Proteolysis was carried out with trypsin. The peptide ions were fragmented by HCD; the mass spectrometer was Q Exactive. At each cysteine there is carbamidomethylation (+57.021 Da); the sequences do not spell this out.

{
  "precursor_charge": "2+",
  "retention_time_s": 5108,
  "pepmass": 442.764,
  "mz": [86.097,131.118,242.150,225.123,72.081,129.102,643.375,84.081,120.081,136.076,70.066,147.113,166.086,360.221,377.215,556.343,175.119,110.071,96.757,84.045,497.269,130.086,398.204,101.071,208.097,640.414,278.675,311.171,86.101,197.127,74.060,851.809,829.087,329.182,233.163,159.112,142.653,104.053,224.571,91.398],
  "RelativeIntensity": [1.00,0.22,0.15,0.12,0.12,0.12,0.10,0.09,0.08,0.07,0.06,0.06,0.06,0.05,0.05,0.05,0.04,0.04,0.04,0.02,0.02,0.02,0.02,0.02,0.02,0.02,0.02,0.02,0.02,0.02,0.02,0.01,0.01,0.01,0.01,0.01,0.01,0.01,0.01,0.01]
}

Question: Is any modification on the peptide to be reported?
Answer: No, none to report.

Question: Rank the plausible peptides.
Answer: LQSPVNVK
Confidence: high, 95%

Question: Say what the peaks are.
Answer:
147.113: y1
360.221: y3
556.343: y5
278.675: y5++
643.375: y6
242.150: b2
329.182: b3
129.102: y1-H2O
130.086: y1-NH3
377.215: y7-H2O++
225.123: b2-NH3
311.171: b3-H2O
197.127: internal PV
398.204: internal SPVN
70.066: P immonium
72.081: V immonium
84.045: Q-NH3 immonium
84.081: K-NH3 immonium
86.097: L/I immonium
101.071: Q immonium

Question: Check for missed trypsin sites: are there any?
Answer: None.

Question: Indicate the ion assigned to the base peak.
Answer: The ion L/I immonium gives the peak at m/z 86.097; it corresponds to the immonium ion of leucine or isoleucine.

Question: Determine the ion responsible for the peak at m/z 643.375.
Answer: The ion y6 accounts for m/z 643.375: the last 6 residues (SPVNVK), charge 1+.

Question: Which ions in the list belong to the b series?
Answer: b2 and b3.